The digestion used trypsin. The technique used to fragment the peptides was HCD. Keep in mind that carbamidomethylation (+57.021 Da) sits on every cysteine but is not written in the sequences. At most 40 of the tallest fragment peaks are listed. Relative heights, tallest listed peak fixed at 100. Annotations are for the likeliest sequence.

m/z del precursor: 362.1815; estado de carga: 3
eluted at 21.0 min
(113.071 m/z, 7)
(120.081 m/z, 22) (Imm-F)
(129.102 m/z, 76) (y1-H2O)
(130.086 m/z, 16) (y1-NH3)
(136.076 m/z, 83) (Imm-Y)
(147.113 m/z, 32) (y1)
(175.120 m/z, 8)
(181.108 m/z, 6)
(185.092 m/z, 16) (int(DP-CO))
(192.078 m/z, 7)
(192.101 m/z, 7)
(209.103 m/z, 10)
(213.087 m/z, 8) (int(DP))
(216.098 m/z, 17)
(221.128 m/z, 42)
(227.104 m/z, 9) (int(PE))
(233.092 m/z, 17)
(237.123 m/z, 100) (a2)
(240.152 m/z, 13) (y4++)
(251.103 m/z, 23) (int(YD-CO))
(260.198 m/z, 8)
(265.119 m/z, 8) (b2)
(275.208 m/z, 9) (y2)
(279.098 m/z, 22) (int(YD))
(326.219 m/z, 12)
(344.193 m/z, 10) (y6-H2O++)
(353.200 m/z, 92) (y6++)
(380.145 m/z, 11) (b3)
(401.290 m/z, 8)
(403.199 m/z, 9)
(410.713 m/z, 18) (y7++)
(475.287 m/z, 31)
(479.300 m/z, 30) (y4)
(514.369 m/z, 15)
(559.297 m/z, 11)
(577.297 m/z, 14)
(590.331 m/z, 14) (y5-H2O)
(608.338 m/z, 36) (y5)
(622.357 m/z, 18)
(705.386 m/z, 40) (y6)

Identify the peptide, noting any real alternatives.
TYDPEGFKK, 0.99

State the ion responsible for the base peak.
m/z 237.123 is identified as a2, representing the first 2 residues (TY), charge 1+, minus CO.

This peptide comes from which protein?
Diphosphoinositol polyphosphate phosphohydrolase 3-alpha (NUDT10, Q8NFP7, Homo sapiens), residues 10 to 18; the same sequence is also encoded elsewhere (other genes: 2).

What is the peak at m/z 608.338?
Ion y5 is the peak at m/z 608.338: the last 5 residues (EGFKK), charge 1+.